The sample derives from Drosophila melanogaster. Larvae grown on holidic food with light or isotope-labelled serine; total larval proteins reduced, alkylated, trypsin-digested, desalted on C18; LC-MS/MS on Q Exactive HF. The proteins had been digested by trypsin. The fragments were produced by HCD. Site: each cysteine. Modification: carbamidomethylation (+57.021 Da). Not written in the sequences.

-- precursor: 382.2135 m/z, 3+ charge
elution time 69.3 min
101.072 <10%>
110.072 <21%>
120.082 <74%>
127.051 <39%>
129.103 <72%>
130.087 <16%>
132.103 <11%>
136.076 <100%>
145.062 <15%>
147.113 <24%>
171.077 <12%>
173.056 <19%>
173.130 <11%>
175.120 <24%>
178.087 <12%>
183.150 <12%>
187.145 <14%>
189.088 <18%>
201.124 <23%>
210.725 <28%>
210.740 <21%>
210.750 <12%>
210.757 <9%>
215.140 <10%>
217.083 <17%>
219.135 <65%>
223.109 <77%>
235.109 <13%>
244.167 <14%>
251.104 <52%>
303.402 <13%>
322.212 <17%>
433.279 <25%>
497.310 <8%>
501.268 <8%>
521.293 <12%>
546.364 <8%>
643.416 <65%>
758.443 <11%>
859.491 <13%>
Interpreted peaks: y1 at 147.113, y4 at 433.279, y5 at 546.364, y6 at 643.416, y6++ at 322.212, y7 at 758.443, y8 at 859.491, b2 at 173.056, y1-H2O at 129.103, y1-NH3 at 130.087, a2 at 145.062, int(PLTGK) at 497.310
Leading candidate: GDITDPLTGKK
Certainty: almost certain
PTMs: none
Matched intensity: 29%
Cleavages seen: 7 of 10
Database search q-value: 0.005
Source protein: GEO07594p1 (mRpS17, Q9W199)
Protein positions: 84-94
Protein's organism: Drosophila melanogaster
Residues whose order the peaks leave open: G1-D2, T8-K10